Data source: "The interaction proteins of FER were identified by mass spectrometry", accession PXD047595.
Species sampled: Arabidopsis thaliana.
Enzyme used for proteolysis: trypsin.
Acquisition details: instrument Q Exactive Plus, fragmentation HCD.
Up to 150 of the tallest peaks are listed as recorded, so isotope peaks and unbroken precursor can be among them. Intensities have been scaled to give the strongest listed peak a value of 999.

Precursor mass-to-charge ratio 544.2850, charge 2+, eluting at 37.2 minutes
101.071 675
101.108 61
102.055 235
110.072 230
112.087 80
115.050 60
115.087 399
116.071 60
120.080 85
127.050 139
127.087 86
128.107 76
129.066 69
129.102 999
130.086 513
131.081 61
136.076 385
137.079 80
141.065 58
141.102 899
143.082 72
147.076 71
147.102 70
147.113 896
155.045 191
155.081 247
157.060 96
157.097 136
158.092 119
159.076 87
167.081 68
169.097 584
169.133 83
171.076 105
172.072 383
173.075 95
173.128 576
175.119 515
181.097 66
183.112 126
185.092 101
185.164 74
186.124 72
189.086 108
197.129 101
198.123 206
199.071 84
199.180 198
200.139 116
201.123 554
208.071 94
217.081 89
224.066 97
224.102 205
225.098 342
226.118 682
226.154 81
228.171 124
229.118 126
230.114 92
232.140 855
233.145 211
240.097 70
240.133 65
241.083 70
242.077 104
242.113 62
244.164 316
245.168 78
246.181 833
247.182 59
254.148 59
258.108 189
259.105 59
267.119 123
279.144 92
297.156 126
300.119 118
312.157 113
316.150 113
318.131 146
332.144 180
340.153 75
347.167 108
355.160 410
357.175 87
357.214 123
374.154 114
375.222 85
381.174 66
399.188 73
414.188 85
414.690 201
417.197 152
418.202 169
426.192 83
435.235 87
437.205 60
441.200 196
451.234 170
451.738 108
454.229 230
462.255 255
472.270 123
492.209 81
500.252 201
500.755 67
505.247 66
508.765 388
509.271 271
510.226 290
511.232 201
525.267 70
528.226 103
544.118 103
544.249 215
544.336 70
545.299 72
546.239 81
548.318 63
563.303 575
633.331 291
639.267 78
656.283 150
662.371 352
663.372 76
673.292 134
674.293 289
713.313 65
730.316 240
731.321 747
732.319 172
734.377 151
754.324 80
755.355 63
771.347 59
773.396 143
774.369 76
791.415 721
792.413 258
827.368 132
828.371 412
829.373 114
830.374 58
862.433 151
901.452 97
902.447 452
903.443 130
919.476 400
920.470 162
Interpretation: APQEVTSEVK [99%]
Theoretical neutral mass: 1086.5557 Da; Mass error: -0.2 ppm; Intensity explained: 41%; Bonds covered: 9 of 9; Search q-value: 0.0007; Observed mass: 1086.555 Da
Peak labels: y1 +K (147.11), y2 +V (246.18), y3 +E (375.22), y4 +S (462.26), y5 +T (563.30), y6 +V (662.37), y7 +E (791.42), y8 +Q (919.48), y9(2+) +P (508.77), b2 +AP (169.10), b3 +Q (297.16), b5 +EV (525.27), y1-H2O (129.10), y1-NH3 (130.09), y2-H2O (228.17), y3-H2O (357.21), y7-H2O (773.40), y8-NH3 (902.45), y8-H2O(2+) (451.23), y9-NH3(2+) (500.25), b3-H2O (279.14), a2 (141.10), internal TSE-H2O (300.12), internal SEV (316.15), internal TSE (318.13), internal PQE (355.16), internal QEV (357.18), internal EVTS (417.20), internal PQEV (454.23), immonium Q (101.07), immonium K (101.11), immonium E (102.06), y2 13C (247.18), y8-H2O(2+) 13C (451.74), y9-NH3(2+) 13C (500.76), y9(2+) 13C (509.27), y6 13C (663.37), y7 13C (792.41), y8-NH3 13C (903.44)